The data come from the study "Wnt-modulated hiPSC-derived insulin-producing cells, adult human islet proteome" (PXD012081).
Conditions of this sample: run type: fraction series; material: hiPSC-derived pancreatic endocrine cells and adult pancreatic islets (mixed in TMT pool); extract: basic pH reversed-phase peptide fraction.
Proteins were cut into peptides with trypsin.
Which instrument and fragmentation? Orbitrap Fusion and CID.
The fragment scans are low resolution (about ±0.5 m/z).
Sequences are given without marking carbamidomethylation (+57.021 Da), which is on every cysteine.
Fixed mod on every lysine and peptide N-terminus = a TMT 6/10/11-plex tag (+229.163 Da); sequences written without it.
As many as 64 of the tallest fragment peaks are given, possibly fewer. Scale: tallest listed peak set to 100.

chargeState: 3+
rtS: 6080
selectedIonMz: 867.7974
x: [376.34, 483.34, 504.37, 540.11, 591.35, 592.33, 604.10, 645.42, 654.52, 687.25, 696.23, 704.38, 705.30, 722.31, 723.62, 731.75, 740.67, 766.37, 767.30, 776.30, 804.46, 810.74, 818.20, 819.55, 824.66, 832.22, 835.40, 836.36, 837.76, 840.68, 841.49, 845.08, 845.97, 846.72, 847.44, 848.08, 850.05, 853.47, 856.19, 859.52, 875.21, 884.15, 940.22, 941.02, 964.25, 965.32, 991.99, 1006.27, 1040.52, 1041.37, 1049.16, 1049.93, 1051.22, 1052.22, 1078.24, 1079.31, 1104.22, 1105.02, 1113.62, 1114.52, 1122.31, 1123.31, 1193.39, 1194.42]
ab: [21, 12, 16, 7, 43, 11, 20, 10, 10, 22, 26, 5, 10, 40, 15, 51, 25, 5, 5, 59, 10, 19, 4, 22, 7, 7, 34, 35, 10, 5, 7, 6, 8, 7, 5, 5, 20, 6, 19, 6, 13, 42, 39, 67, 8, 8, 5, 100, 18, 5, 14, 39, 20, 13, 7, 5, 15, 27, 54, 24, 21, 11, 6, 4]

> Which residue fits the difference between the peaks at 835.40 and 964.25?
The spacing comes out at 128.85. That corresponds to glutamate (E), residue mass 129.04.

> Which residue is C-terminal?
Lysine, i.e. K.

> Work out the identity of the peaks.
376.34 = y1+; 483.34 = b8++; 504.37 = y2+; 591.35 = y3+; 592.33 = y3+ 13C; 604.10 = b10++ or b4-H2O+; 645.42 = b11-H2O++; 654.52 = b11++; 704.38 = y4-H2O+; 705.30 = y4-NH3+ or b12++; 722.31 = y4+; 740.67 = b13++; 766.37 = b6+; 776.30 = b14++; 819.55 = b15++; 835.40 = y5+; 884.15 = b16++; 940.22 = b17++; 964.25 = y6+; 1006.27 = b18++; 1040.52 = b19-H2O++; 1049.93 = b19++; 1113.62 = b20++; 1122.31 = y8+; 1123.31 = y8+ 13C; 1193.39 = y9+; 1194.42 = y9+ 13C

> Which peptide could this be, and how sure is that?
HSPAGSQALQTTAASELMSQK
Estimated probability: 99%
Close rivals: none

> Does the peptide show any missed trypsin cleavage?
None present.

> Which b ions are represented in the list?
b6, b8, b11, b13, b14, b15, b16, b17, b18, b19 and b20.

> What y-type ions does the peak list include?
y1, y2, y3, y4, y5, y6, y8 and y9.

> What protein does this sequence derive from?
NF-X1-type zinc finger protein NFXL1 (NFXL1, Q6ZNB6), residues 64 to 84.